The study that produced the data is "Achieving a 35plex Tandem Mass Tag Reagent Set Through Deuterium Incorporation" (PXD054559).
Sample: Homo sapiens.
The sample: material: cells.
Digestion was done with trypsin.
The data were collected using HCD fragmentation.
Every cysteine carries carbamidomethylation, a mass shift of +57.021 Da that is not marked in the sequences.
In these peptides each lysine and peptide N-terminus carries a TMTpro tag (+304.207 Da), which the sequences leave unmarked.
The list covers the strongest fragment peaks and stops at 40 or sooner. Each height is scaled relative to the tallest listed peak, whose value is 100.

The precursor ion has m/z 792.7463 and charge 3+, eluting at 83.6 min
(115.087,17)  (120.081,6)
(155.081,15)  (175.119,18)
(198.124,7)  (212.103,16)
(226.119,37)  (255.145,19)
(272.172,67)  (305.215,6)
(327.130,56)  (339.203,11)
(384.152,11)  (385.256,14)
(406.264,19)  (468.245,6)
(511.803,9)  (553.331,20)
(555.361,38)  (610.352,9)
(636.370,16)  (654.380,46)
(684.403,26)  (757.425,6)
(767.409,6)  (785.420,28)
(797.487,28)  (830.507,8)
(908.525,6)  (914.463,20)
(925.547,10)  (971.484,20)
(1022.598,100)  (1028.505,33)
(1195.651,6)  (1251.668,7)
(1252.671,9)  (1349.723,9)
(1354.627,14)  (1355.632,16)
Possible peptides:
* TFTMEGGPGGDPQLEGLIPR (prob. 99%)
Molecular formula: C98[13C]7H167N25[15N]2O33S | Mass error: +2.3 ppm | Explained intensity: 93% | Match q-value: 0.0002 | Species: Homo sapiens | Order taken from the database: G9-D11, G16-L17
Interpreted peaks:
120.081	imm F
155.081	int GP
175.119	y1+
198.124	int PQ-CO
212.103	int GGP
226.119	int PQ
255.145	y2-NH3+
272.172	y2+
305.215	cleaved tag
327.130	int PGGD
339.203	int PQL
385.256	y3+
406.264	b1+
468.245	int PQLE
511.803	y9++
553.331	b2+
555.361	y5+
636.370	b3-H2O+
654.380	b3+
684.403	y6+
757.425	a4+
767.409	b4-H2O+
785.420	b4+
797.487	y7+
908.525	y8-NH3+
914.463	b5+
925.547	y8+
971.484	b6+
1022.598	y9+
1028.505	b7+
1251.668	y12+
1252.671	y12+ isotope
1354.627	b11+
1355.632	b11+ isotope